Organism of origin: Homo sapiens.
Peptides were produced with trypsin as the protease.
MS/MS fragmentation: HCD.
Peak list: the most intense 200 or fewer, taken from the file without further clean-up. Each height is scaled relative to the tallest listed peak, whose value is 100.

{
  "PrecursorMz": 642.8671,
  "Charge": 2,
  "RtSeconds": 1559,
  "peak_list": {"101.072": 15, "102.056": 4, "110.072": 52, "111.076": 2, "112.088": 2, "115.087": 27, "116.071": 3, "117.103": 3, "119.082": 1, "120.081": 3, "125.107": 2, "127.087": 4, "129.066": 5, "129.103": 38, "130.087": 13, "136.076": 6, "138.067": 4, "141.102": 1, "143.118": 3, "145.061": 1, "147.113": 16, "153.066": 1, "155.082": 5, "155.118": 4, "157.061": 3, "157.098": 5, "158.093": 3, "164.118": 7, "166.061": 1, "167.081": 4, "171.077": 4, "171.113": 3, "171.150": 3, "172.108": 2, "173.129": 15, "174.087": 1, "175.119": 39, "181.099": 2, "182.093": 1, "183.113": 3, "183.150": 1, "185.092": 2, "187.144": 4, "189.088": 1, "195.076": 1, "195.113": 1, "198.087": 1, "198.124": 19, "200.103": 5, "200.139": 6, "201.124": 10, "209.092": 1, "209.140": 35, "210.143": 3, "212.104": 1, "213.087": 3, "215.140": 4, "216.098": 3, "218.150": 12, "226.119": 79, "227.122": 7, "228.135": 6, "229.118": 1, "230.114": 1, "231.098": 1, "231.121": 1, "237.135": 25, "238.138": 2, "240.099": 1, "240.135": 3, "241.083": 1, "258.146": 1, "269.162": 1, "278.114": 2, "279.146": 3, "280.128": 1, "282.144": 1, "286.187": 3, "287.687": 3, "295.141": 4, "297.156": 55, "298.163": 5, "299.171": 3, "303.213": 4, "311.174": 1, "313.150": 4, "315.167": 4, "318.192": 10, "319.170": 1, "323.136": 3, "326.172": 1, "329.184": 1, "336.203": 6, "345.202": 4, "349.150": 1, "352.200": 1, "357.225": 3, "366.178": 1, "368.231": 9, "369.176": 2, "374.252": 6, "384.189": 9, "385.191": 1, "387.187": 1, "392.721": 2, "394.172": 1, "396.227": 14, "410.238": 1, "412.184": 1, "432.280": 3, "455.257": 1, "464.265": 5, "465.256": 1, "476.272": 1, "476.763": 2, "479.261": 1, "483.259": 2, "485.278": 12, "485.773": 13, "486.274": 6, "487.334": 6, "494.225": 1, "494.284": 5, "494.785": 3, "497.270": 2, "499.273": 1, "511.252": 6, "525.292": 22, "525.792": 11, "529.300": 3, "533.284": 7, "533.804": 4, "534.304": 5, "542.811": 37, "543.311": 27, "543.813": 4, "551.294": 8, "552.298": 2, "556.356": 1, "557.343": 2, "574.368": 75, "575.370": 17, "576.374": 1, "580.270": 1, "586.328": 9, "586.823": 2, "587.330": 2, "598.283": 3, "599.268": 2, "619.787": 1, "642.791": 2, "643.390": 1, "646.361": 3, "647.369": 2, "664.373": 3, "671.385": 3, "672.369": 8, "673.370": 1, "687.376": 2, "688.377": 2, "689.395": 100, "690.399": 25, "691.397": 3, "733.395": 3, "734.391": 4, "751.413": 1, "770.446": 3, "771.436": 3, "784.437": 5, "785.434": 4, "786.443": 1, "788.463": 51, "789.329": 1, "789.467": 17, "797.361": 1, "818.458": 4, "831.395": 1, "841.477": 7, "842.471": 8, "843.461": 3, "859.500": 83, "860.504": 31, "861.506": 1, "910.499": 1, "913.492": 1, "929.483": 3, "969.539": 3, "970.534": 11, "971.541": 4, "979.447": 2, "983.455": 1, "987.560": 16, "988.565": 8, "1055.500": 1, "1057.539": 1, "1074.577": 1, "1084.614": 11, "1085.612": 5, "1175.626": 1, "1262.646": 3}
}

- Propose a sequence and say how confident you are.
  LSPQAVN(deam)SIAKR
Probability: 99%

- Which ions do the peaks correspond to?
  y6 (689.40), y8 (859.50), int PQ (226.12), y5 (574.37), int PQA (297.16), y7 (788.46), y1 (175.12), y10^2 (542.81), y8 13C (860.50), y10^2 13C (543.31), y6 13C (690.40), int PQ-CO (198.12), y5 13C (575.37), y7 13C (789.47), y9 (987.56), Q immonium (101.07), a2 (173.13), int PQAV (396.23), y9-NH3^2 (485.77), y9-H2O^2 (485.28), y10 (1084.61), y9-NH3 (970.53), b2 (201.12), y11^2 (586.33), int SPQA (384.19), y9 13C (988.57), y6-NH3 (672.37), y8-NH3 (842.47), int PQ 13C (227.12), y9-NH3^2 13C (486.27), int PQAVN(deam) (511.25), y3 (374.25), y4 (487.33), int AK (200.14), y10 13C (1085.61), int QA (200.10), y9^2 (494.28), y10-H2O^2 13C (534.30), int SP-CO (157.10), y2 (303.21), y9-NH3 13C (971.54), y10-H2O^2 (533.80), int SPQ (313.15), int SP-H2O (167.08), int SPQ-H2O (295.14), y6^2 (345.20), y10^2 13C2 (543.81), y6-H2O (671.39), int QAV (299.17), int AV-CO (143.12), int AV (171.11), int PQAVN(deam)S (598.28), y2-NH3 (286.19), y6 13C2 (691.40), y7-NH3 (771.44), b2-H2O (183.11), y7-H2O (770.45), y9^2 13C (494.79), y1-NH3 (158.09), y3-NH3 (357.23), b5 (497.27), int SP (185.09), y5-NH3 (557.34), int QA-CO (172.11), R-NH3 immonium (112.09), y8 13C2 (861.51), y6-NH3 13C (673.37), int N(deam)SIA (387.19), y5-H2O (556.36), b5-H2O (479.26), int SPQA 13C (385.19), y5 13C2 (576.37)

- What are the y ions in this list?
  y1, y2, y3, y4, y5, y6, y7, y8, y9, y10 and y11.

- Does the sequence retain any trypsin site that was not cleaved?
  1, located after K11.

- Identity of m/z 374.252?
  m/z 374.252: y3, the last 3 residues (AKR), charge 1+.